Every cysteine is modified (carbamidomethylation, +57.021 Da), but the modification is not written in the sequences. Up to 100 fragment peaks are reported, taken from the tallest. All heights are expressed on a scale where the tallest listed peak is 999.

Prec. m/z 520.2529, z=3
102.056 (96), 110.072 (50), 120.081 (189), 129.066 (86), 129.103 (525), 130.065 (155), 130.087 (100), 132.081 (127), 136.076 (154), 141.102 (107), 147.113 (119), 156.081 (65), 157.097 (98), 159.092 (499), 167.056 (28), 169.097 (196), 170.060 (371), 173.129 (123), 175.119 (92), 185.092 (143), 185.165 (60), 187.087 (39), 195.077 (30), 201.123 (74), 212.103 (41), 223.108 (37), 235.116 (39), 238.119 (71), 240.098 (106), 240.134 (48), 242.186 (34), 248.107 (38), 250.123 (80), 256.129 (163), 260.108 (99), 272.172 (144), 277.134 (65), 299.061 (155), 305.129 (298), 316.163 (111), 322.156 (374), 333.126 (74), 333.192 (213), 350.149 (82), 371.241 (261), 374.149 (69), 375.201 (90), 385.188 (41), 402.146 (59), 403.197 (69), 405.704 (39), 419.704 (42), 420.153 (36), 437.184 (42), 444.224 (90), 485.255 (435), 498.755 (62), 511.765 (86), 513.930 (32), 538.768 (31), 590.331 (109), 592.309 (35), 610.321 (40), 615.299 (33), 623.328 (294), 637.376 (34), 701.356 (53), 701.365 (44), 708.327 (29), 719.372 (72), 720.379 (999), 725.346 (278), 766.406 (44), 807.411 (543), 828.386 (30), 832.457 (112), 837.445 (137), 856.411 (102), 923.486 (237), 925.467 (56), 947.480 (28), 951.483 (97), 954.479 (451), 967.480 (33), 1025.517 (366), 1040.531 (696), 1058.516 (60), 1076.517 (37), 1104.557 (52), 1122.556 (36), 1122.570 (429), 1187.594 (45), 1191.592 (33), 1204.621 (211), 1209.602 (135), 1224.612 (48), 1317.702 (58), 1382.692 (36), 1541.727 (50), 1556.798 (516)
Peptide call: WYSPAFSPHDVPR [secure, 99%]
Modified residues: none | Formula: C74H99N19O19 | Theoretical neutral mass: 1557.7365 Da | Taxon: Trypanosoma brucei
Fragment assignments: 110.072 immonium H; 120.081 immonium F; 136.076 immonium Y; 159.092 immonium W; 175.119 y1; 238.119 internal SPA-H2O; 256.129 internal SPA; 272.172 y2; 316.163 internal PAF; 322.156 a2; 350.149 b2; 371.241 y3; 403.197 internal SPAF; 437.184 b3; 623.328 y5; 720.379 y6; 807.411 y7; 954.479 y8; 1025.517 y9; 1104.557 y10-H2O; 1122.570 y10; 1191.592 y11-H2O; 1209.602 y11

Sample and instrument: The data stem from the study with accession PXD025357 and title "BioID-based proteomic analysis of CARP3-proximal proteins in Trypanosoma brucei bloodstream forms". Source organism: Trypanosoma brucei. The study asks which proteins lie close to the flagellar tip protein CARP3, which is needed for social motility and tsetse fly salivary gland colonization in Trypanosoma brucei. Protein digestion was performed with trypsin. The instrument was Q Exactive. Multiply charged fragments may be listed at their singly charged m/z, since the data were charge-deconvoluted.